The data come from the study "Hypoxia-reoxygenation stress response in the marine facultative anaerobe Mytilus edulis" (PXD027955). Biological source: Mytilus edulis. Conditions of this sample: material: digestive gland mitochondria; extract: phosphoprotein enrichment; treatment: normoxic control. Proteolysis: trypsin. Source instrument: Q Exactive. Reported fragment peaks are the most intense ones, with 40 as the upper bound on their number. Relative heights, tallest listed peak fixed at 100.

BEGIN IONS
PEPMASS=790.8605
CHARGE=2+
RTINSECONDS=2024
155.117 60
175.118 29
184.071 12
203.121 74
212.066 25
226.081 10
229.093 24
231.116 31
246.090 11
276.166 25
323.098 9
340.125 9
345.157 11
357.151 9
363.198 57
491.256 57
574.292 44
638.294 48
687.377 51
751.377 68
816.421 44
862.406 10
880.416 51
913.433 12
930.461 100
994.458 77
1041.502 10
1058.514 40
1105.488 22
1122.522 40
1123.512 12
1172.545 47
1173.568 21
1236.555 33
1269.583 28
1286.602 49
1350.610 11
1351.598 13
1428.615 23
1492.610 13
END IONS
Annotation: y1 (175.118); y2 (276.166); y3 (363.198); y4 (491.256); y5 (638.294); y6 (751.377); y7 (880.416); y8 (994.458); y9 (1122.522); y10 (1236.555); y11 (1350.610); b2 (231.116); b3 (345.157); y5-64 (574.292); y6-64 (687.377); y7-64 (816.421); y7-18 (862.406); y8-64 (930.461); y9-64 (1058.514); y9-17 (1105.488); y11-64 (1286.602); a2 (203.121); internal-NN (229.093); internal-MN (246.090); internal-NNQ (357.151)
Possible sequences:
1) VMNNQNELM(+15.99)QSTR, 0.99
Calculated monoisotopic mass: 1579.7083 Da
Share of listed intensity explained: 77%
Bond coverage: 11 of 12
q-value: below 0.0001
Source protein: LMAN1 (MEDL_54043, A0A8S3U7N4)
Residues: 382-394
Residues whose order the peaks leave open: V1-M2